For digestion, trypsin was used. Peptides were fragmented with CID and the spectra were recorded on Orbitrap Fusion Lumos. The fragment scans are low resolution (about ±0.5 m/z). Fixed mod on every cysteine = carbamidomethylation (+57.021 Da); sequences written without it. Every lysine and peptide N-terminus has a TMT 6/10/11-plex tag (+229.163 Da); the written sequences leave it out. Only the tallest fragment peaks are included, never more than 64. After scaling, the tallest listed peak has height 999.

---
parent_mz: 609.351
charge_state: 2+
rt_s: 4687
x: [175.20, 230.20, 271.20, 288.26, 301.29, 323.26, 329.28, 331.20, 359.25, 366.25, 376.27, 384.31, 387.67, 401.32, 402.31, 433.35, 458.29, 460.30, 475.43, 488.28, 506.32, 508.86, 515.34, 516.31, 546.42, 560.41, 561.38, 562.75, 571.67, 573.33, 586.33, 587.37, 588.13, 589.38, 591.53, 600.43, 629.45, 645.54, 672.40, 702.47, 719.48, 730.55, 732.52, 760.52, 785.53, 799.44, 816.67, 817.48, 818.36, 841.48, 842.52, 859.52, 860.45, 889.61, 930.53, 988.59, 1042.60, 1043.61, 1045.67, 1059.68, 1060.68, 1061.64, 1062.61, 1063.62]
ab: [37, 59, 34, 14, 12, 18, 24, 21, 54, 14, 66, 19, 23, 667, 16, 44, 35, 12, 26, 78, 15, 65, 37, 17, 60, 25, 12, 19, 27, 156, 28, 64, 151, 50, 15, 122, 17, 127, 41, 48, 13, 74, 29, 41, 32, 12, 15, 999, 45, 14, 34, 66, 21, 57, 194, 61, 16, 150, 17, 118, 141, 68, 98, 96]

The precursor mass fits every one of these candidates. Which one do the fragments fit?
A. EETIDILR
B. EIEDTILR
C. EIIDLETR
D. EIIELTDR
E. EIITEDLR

Best fit: A
Matches (b and y ions) = 14 for A, 8 for B, 4 for C, 4 for D and 6 for E.

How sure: 99%
Peaks accounted for: y1 (175.20), y2 (288.26), y3 (401.32), y6 (730.55), y7 (859.52), b1 (359.25), b2 (488.28), b3 (589.38), b4 (702.47), b5 (817.48), b6 (930.53), b7 (1043.61), y2-17 (271.20), y7-17 (842.52), b5-18 (799.44), a1 (331.20), a2 (460.30), p-18^2+ (600.43), y3 iso1 (402.31), b5 iso1 (818.36), y7 iso1 (860.45)